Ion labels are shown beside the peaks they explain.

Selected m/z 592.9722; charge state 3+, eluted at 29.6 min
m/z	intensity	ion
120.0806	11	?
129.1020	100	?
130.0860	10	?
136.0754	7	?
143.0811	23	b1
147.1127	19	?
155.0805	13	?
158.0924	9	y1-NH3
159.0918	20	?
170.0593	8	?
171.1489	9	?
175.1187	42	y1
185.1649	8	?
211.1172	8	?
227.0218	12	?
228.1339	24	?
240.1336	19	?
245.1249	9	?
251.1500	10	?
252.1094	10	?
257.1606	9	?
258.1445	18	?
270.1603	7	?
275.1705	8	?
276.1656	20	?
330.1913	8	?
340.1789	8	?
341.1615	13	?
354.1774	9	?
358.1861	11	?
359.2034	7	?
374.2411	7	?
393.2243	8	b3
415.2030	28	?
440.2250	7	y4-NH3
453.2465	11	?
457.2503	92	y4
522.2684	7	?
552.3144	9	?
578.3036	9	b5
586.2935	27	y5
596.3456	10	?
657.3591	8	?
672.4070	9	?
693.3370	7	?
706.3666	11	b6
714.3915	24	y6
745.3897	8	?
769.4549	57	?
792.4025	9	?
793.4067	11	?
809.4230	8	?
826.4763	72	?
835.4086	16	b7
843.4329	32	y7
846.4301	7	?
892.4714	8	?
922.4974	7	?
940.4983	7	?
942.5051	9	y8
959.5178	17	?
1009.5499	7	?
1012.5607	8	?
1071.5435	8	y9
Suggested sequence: [Carbamyl]-VLHNAQEVEKEPGQR (prob. 0.85)
Modified residues: carbamylation on the N-terminus | Molecular formula: C74H121N25O26 | Intensity explained: 30% | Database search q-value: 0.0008 | From protein: DNA ligase 3 (LIG3, P49916) | Protein positions: 454-468 | Taxon: Homo sapiens

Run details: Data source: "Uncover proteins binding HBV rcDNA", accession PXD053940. Species sampled: Homo sapiens. The sample: strain: HepG2-NTCP-K7; material: cell extract; time: 5 min; extract: streptavidin bead pull-down, urea elution. Proteins were digested with trypsin. Acquisition details: instrument Orbitrap Exploris 480, fragmentation HCD.